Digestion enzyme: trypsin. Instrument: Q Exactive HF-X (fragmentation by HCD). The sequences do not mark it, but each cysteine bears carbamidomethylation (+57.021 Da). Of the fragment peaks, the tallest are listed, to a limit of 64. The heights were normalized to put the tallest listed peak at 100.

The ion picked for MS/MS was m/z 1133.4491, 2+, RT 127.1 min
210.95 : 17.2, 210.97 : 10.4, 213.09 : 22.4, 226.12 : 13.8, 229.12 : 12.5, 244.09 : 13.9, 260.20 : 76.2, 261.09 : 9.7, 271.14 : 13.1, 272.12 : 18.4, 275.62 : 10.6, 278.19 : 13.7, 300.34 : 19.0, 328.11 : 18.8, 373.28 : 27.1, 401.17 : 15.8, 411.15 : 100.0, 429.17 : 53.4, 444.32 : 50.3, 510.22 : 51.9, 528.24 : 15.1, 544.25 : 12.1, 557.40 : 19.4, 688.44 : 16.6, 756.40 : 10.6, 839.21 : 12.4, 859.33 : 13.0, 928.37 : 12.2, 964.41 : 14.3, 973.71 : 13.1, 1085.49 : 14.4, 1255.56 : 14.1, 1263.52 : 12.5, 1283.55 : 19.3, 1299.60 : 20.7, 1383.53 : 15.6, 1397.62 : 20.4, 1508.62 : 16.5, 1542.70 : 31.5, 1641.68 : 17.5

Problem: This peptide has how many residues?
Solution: 19 residues in total.

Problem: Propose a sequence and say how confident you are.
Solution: {"[Gln->pyro-Glu]-QSETVDQNS[Phospho]DS[Phospho]DEMLAILK": "99%"}

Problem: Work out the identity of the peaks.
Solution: 244.09 = internal DQ, 260.20 = y2, 328.11 = b3, 373.28 = y3, 411.15 = b4-18, 429.17 = b4, 444.32 = y4, 510.22 = b5-18, 528.24 = b5, 557.40 = y5, 688.44 = y6, 1283.55 = y11-98, 1397.62 = y12-98